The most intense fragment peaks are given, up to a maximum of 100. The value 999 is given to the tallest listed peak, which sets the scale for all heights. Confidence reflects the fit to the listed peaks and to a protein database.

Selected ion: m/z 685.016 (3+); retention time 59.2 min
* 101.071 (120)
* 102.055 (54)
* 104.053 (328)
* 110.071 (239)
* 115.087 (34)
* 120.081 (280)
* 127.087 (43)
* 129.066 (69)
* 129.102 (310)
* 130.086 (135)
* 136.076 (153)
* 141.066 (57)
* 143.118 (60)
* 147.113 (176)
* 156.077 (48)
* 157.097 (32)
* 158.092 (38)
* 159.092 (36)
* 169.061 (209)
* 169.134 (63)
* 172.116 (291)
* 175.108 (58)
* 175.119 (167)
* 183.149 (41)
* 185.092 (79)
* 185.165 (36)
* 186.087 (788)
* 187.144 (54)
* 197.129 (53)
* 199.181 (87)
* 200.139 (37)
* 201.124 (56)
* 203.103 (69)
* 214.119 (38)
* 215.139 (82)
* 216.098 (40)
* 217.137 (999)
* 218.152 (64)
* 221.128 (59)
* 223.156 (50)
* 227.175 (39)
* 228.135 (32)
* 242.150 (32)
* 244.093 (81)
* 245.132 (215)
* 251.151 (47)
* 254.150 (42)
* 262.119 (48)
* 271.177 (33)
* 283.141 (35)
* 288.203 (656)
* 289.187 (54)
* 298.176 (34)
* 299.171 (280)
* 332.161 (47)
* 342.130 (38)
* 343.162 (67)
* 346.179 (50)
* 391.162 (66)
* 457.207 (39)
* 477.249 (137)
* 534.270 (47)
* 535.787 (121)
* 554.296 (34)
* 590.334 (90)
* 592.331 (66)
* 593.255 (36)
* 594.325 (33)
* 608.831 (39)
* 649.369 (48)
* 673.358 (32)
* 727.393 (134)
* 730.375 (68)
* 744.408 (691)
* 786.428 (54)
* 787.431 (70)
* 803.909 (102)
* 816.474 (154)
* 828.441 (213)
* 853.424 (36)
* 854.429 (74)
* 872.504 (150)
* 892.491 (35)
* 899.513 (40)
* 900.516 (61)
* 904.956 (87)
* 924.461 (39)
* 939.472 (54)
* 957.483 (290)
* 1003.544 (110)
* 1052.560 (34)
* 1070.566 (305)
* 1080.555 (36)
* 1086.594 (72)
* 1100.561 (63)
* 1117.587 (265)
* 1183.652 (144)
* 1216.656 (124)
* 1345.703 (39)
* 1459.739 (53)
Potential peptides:
* MLTTFNEVNMKPIMDLR, almost certain
Modifications: none
Calculated mass: 2052.0206 Da
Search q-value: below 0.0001
Observed mass: 2052.026 Da
Peaks accounted for: Imm-E at 102.06, Imm-M at 104.05, Imm-F at 120.08, y1-NH3 at 158.09, internal-TT-CO at 175.11, y1 at 175.12, internal-TT-H2O at 185.09, internal-LT-CO at 187.14, internal-LT-H2O at 197.13, internal-TT at 203.10, internal-VN at 214.12, internal-LT at 215.14, internal-NE-CO at 216.10, a2 at 217.14, internal-NE at 244.09, b2 at 245.13, internal-FN at 262.12, y2-NH3 at 271.18, y2 at 288.20, internal-NEV at 343.16, b3 at 346.18, internal-FNE at 391.16, internal-NEVN at 457.21, y4 at 534.27, y10²⁺ at 608.83, y11²⁺ at 673.36, y12²⁺ at 730.38, y6 at 744.41, y13²⁺ at 803.91, y14²⁺ at 854.43, y7 at 872.50, y15²⁺ at 904.96, y8 at 1003.54, y9-NH3 at 1100.56, y9 at 1117.59, y10 at 1216.66, y11 at 1345.70, y12 at 1459.74

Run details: The proteins underwent trypsin digestion. The spectra were recorded with HCD fragmentation.